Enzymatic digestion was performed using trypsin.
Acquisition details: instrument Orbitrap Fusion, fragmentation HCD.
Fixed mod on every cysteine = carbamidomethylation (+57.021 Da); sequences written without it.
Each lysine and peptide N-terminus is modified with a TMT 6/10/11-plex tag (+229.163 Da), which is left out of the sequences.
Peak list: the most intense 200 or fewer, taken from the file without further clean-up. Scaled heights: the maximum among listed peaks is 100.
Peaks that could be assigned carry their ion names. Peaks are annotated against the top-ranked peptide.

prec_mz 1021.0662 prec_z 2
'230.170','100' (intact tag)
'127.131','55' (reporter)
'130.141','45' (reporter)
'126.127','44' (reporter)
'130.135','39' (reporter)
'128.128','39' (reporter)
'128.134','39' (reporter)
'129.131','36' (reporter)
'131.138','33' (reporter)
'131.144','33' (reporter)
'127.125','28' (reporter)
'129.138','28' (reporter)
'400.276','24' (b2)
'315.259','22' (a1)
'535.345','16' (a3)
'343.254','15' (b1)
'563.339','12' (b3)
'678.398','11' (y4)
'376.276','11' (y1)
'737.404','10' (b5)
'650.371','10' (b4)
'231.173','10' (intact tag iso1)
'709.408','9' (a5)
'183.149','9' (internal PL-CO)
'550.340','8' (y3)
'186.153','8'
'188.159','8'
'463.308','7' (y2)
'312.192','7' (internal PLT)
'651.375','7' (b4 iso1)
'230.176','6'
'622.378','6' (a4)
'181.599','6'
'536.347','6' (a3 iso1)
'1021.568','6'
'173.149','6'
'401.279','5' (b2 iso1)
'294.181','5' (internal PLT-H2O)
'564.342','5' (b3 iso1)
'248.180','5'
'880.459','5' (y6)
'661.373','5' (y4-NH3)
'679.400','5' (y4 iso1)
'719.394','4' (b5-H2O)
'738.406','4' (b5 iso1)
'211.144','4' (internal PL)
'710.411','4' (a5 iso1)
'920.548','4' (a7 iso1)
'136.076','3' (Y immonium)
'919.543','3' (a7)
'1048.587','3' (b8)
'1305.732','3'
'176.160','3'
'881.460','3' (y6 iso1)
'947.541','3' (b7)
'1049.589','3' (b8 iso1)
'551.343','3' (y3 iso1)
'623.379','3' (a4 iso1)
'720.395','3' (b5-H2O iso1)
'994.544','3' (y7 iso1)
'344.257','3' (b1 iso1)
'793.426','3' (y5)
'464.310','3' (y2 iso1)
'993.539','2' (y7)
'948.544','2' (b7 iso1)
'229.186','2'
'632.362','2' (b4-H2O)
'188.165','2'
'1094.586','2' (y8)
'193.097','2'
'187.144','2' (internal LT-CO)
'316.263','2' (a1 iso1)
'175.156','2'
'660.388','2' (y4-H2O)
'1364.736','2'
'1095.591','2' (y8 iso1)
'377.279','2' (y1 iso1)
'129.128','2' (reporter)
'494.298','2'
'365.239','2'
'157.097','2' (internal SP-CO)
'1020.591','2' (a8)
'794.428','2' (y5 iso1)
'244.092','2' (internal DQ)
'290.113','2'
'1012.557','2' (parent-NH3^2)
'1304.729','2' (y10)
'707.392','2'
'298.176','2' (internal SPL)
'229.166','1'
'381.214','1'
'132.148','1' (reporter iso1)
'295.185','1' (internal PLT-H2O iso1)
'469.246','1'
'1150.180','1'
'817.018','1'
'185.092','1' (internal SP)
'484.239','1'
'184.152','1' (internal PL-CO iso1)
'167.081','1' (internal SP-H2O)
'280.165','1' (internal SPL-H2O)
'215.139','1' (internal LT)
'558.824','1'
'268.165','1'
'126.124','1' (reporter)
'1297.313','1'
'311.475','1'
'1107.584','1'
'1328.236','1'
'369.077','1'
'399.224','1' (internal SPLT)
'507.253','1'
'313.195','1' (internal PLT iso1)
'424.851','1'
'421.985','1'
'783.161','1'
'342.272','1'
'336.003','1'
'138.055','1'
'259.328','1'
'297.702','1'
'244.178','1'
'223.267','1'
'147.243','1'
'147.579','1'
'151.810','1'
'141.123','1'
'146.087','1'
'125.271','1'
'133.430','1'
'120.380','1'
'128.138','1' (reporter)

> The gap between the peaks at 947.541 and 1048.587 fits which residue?
Subtraction gives 101.046, which matches the residue mass of threonine (T) (101.048).

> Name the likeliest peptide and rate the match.
  IGYSSPLTLSDQSSK (99%)

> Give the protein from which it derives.
Long-chain-fatty-acid--CoA ligase 4 (Acsl4, O35547), residues 340 to 354.